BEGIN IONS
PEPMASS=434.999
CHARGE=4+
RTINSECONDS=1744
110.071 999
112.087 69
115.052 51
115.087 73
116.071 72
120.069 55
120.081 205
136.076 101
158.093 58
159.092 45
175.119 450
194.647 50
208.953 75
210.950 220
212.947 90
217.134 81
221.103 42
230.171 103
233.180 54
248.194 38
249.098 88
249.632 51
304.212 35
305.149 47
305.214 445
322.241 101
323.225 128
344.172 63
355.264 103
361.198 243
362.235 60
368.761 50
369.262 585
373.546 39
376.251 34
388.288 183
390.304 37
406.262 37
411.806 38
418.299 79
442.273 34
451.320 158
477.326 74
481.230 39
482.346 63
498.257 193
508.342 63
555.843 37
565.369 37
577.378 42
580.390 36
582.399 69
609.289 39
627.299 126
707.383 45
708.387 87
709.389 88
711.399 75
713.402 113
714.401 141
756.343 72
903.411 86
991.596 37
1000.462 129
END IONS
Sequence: (tmtpro)-K(tmtpro)PFEEHWR
Reliability: high, 99%
Other contenders: none
Formula: C69[13C]14H123N17[15N]4O19
Matched intensity: 55%
Bonds covered: 7 of 7
Interpreted peaks:
m/z 175.119: y1
m/z 361.198: y2
m/z 498.257: y3
m/z 249.632: y3²⁺
m/z 627.299: y4
m/z 756.343: y5
m/z 903.411: y6
m/z 1000.462: y7
m/z 369.262: b1²⁺
m/z 555.843: b4²⁺
m/z 158.093: y1-NH3
m/z 344.172: y2-NH3
m/z 481.230: y3-NH3
m/z 609.289: y4-H2O
m/z 305.149: y4-H2O²⁺
m/z 110.071: immonium H
m/z 112.087: immonium R-NH3
m/z 120.081: immonium F
m/z 159.092: immonium W
m/z 305.214: whole tag

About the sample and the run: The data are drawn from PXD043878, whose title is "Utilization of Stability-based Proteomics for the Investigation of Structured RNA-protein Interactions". The sample originates from Homo sapiens. Peptides were generated by digestion with trypsin. Recorded with HCD fragmentation (instrument: Orbitrap Exploris 480).